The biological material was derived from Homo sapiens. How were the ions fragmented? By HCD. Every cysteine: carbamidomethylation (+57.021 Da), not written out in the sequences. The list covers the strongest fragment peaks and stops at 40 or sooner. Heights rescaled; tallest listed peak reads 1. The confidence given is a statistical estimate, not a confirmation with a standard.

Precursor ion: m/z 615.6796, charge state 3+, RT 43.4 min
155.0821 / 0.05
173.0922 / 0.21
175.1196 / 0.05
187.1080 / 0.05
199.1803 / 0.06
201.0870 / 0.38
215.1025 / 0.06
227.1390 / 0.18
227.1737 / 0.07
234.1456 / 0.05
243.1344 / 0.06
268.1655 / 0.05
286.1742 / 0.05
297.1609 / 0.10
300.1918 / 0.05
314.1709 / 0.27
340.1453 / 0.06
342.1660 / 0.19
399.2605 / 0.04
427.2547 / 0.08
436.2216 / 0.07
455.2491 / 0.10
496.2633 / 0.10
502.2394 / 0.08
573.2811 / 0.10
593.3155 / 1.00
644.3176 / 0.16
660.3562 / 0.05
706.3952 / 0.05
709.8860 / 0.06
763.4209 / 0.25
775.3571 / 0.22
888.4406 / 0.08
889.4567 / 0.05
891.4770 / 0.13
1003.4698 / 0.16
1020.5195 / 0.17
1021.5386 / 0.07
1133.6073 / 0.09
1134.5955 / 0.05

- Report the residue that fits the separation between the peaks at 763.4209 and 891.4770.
  It works out to 128.0561, which fits glutamine (Q) (residue mass 128.0586).

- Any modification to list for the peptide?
  None to report.

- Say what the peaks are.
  {"175.12": "y1 +R", "496.26": "y4 +PSH", "593.32": "y5 +P", "297.16": "y5^2+", "706.40": "y6 +L", "763.42": "y7 +G", "891.48": "y8 +Q", "1020.52": "y9 +E", "1133.61": "y10 +L", "660.36": "y12^2+ +SV", "709.89": "y13^2+ +V", "201.09": "b2 +AE", "314.17": "b3 +L", "427.25": "b4 +L", "173.09": "a2", "286.17": "a3", "399.26": "a4", "187.11": "internal VS", "199.18": "internal LL-CO", "227.17": "internal LL", "243.13": "internal EL", "268.17": "internal GLP", "300.19": "internal LVS"}

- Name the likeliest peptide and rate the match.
    AELLVSVLEQGLPPSHR: 99%

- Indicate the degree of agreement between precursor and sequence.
  The error is +0.7 ppm, given a calculated m/z of 615.6791.

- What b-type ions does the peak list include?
  b2, b3 and b4.

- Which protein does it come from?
  Chaperone Ric-8A (RIC8A, Q9NPQ8), residues 47 to 63.